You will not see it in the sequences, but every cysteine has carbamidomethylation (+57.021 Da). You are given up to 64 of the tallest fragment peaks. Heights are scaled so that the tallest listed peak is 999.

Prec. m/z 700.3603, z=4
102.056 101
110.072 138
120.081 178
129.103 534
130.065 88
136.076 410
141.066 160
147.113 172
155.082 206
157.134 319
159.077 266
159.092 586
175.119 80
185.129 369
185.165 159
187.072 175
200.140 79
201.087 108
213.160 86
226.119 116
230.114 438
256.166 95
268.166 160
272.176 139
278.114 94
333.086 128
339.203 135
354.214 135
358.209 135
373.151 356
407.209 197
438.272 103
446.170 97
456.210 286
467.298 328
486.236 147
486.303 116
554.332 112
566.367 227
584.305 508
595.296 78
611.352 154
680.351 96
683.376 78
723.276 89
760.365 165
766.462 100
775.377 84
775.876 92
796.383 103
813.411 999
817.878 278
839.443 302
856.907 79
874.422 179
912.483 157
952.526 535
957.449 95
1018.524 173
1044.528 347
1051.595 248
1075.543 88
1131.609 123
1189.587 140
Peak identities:
230.114 y2
358.209 y3
486.303 y4
813.411 y7
407.209 y7²⁺
912.483 y8
1075.543 y9
1189.587 y10
595.296 y10²⁺
680.351 y12²⁺
760.365 y13²⁺
817.878 y14²⁺
874.422 y15²⁺
1044.528 y19²⁺
187.072 b2
373.151 b3
486.236 b4
839.443 b8
952.526 b9
1051.595 b10
584.305 y5-NH3
796.383 y7-NH3
159.077 a2
155.082 int(PG)
157.134 int(AI-CO)
185.129 int(AI)
185.165 int(IV-CO)
213.160 int(IV)
226.119 int(PGA)
278.114 int(NY)
333.086 int(DCG)
339.203 int(PGAI)
354.214 int(KPGA)
438.272 int(PGAIV)
446.170 int(IDCG)
456.210 int(PDDK)
102.056 immonium E
136.076 immonium Y
159.092 immonium W
Peptide: GEWIKPGAIVIDCGINYVPDDKKPN - 0.99
Elemental formula: C126H196N32O38S; Monoisotopic mass: 2797.4109 Da; Precursor mass error: +0.4 ppm; Protein match: C-1-tetrahydrofolate synthase, cytoplasmic (MTHFD1, P11586); Neutral mass: 2797.412 Da; Order taken from the database: G1-E2, K5-P6, G7-A8, G14-I15, P19-D21, P24-N25

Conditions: Biological source: Homo sapiens. Sample details: material: bladder tissue; method: LC-MS/MS, Q Exactive HF. Fragmentation type: HCD.